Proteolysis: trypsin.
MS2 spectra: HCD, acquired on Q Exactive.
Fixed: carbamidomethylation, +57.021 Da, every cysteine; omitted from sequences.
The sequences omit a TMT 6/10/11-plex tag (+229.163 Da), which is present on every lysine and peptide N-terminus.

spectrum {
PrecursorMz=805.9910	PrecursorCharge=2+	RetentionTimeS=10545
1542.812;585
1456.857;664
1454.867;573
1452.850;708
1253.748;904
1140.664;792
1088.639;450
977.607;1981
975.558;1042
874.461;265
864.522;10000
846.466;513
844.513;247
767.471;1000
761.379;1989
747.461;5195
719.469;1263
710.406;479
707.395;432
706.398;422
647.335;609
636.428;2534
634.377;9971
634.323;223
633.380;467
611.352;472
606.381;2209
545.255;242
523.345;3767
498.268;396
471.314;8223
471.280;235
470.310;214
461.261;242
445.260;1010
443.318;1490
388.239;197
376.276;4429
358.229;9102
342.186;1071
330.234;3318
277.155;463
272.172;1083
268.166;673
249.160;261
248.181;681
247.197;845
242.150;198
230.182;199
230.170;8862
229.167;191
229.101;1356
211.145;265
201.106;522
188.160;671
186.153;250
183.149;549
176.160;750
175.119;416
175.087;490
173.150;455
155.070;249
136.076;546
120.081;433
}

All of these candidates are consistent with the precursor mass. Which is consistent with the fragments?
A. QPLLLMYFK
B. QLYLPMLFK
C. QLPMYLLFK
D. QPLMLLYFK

QLYLPMLFK, labeled B.

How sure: firm, 99%
Peak assignments: [(376.28, "y1"), (523.35, "y2"), (636.43, "y3"), (767.47, "y4"), (864.52, "y5"), (977.61, "y6"), (1140.66, "y7"), (1253.75, "y8"), (358.23, "b1"), (471.31, "b2"), (634.38, "b3"), (747.46, "b4"), (844.51, "b5"), (975.56, "b6"), (1088.64, "b7"), (330.23, "a1"), (443.32, "a2"), (606.38, "a3"), (719.47, "a4"), (183.15, "internal-LP-CO"), (201.11, "internal-PM-CO"), (211.15, "internal-LP"), (229.10, "internal-PM"), (249.16, "internal-LY-CO"), (277.16, "internal-LY"), (342.19, "internal-LPM"), (120.08, "imm. F"), (136.08, "imm. Y"), (230.17, "intact tag")]